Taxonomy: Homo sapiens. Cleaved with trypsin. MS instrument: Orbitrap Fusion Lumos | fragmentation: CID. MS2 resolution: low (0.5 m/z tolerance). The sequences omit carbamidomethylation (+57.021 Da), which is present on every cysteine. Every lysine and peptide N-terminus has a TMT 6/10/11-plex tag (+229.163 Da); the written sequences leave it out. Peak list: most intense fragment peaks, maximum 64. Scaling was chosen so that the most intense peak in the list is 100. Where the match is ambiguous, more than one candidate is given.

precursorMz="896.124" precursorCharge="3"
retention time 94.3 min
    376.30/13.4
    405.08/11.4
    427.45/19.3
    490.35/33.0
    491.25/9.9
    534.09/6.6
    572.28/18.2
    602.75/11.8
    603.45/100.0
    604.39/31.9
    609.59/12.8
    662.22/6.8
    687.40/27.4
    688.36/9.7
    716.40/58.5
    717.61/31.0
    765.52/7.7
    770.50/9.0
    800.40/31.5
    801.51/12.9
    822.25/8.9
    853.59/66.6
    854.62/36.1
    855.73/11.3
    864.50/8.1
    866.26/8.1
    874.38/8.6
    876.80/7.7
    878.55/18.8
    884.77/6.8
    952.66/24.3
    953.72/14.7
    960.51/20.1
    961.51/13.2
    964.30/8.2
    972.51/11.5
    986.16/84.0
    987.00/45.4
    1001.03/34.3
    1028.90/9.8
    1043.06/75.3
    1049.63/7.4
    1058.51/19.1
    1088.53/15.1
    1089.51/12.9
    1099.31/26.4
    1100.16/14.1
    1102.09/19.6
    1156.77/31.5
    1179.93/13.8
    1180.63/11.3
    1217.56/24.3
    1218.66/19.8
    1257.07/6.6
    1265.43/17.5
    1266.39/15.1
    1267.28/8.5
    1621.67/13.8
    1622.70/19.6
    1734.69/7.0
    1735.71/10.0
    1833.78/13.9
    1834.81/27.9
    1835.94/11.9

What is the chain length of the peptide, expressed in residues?
Length: 19 residues.

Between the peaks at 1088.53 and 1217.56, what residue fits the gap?
They sit 129.03 apart, and that matches glutamate (E) (residue mass 129.04).

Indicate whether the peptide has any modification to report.
None to report.

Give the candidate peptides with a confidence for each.
VGADDLCQECEDIVHILNK - confident

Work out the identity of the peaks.
376.30 is y1+, 427.45 is y5++, 490.35 is y2+, 491.25 is y2+ M+1, 572.28 is b4+, 603.45 is y3+, 604.39 is y3+ M+1, 609.59 is b9++, 687.40 is b5+, 688.36 is b5+ M+1, 716.40 is y4+, 800.40 is b6+ or y11++, 853.59 is y5+, 854.62 is y5+ M+1, 952.66 is y6+, 953.72 is y6+ M+1, 960.51 is b7+, 961.51 is b7+ M+1, 986.16 is b15++, 1058.51 is y15++, 1088.53 is b8+, 1089.51 is b8+ M+1, 1099.31 is b17++, 1179.93 is y18++, 1180.63 is y8+, 1217.56 is b9+, 1218.66 is b9+ M+1, 1621.67 is b12+, 1734.69 is b13+, 1833.78 is b14+

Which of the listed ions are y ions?
y1, y2, y3, y4, y5, y6, y8, y15 and y18.

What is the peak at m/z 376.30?
Ion y1+ is the peak at m/z 376.30: the last residue (K), charge 1+.